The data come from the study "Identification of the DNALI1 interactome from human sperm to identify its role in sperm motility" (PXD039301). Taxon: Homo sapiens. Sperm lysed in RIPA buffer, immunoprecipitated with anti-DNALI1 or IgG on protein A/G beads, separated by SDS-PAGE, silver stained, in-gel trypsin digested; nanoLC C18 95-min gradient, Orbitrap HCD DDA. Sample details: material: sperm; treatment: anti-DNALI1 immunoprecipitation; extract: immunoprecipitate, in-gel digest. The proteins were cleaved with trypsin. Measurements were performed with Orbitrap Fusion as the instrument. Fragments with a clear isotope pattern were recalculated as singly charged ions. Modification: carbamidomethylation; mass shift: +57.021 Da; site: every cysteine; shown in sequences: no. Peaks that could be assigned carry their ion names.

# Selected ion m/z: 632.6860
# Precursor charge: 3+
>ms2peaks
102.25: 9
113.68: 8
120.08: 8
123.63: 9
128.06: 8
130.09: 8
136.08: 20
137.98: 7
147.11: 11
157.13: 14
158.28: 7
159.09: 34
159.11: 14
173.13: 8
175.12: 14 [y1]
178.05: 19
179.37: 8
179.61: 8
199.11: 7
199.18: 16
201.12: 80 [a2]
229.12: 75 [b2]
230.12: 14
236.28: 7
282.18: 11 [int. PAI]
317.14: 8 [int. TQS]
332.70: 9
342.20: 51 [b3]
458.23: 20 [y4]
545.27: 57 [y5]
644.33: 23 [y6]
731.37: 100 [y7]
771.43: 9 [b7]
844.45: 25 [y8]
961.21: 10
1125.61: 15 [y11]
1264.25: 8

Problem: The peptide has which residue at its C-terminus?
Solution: It is arginine (R).

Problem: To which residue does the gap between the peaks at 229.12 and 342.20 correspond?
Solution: Delta = 113.08; match: leucine or isoleucine (L/I) (residue mass 113.08).

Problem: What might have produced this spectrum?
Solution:
- DILLTQSPAILSVSPGER 99%

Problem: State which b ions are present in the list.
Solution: b2, b3 and b7.

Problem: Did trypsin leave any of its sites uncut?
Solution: Count: 0.

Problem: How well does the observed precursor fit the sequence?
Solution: A theoretical m/z of 632.6861 puts the error at -0.1 ppm.